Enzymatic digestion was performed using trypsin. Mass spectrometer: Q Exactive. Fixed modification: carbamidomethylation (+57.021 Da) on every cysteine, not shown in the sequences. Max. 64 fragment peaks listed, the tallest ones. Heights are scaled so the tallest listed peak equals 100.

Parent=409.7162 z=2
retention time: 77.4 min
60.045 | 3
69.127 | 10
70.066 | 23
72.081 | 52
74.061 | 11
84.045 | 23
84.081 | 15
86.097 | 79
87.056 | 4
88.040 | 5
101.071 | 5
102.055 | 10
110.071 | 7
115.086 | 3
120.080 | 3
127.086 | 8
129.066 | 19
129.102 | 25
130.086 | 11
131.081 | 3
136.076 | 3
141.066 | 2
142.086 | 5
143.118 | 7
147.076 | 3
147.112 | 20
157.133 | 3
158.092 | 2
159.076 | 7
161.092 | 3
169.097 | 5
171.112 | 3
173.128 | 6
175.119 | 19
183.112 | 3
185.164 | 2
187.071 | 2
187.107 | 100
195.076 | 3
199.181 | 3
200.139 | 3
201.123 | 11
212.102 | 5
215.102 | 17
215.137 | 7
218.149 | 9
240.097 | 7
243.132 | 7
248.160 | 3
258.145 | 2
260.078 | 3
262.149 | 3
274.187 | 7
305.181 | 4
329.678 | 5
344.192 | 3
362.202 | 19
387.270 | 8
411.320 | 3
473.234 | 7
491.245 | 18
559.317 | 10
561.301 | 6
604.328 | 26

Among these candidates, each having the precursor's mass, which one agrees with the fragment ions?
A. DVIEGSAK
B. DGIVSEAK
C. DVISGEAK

Pick A, DVIEGSAK. How many b and y ions does each candidate match? 7 for A, 2 for B and 5 for C.

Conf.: very strong
Identified fragments: {"y1 +K": 147.112, "y2 +A": 218.149, "y3 +S": 305.181, "y4 +G": 362.202, "y5 +E": 491.245, "y6 +I": 604.328, "b2 +DV": 215.102, "y1-H2O": 129.102, "y1-NH3": 130.086, "y2-H2O": 200.139, "y2-NH3": 201.123, "y4-H2O": 344.192, "y5-H2O": 473.234, "a1": 88.040, "a2": 187.107, "SA-CO internal": 131.081, "SA-H2O internal": 141.066, "SA internal": 159.076, "EG internal": 187.071, "IE-CO internal": 215.137, "IE internal": 243.132, "immonium S": 60.045, "immonium V": 72.081, "immonium E-H2O": 84.045, "immonium K-NH3": 84.081, "immonium L/I": 86.097, "immonium E": 102.055}